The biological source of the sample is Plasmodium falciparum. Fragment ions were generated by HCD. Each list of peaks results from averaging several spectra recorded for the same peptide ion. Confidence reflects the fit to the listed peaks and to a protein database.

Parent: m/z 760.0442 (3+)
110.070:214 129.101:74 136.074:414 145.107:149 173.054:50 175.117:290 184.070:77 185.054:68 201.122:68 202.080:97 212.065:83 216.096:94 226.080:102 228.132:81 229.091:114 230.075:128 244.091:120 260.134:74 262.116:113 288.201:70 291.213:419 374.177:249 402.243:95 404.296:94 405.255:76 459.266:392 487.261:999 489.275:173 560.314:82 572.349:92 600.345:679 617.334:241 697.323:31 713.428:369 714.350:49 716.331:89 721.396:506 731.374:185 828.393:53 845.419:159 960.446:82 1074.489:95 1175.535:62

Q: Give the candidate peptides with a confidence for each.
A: [iTRAQ4plex]-DNLILFNETNDNNGASNIR (confidence 99%)

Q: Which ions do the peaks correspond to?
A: y1 +R 175.117, y2 +I 288.201, y3 +N 402.243, y4 +S 489.275, y5 +A 560.314, y6 +G 617.334, y7 +N 731.374, y8 +N 845.419, y9 +D 960.446, y10 +N 1074.489, y11 +T 1175.535, b1 +[iTRAQ4plex]-D 260.134, b2 +N 374.177, b3 +L 487.261, b4 +I 600.345, b5 +L 713.428, y7-NH3 714.350, y8-NH3 828.393, a3 459.266, a4 572.349, SN-H2O internal 184.070, SN internal 202.080, TN internal 216.096, NE-H2O internal 226.080, NL internal 228.132, NN internal 229.091, ND internal 230.075, NE internal 244.091, FN internal 262.116, tag ion 145.107

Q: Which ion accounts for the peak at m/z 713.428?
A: You are looking at b5 at m/z 713.428, which corresponds to the first 5 residues (DNLIL), charge 1+.

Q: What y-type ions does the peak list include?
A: y1, y2, y3, y4, y5, y6, y7, y8, y9, y10 and y11.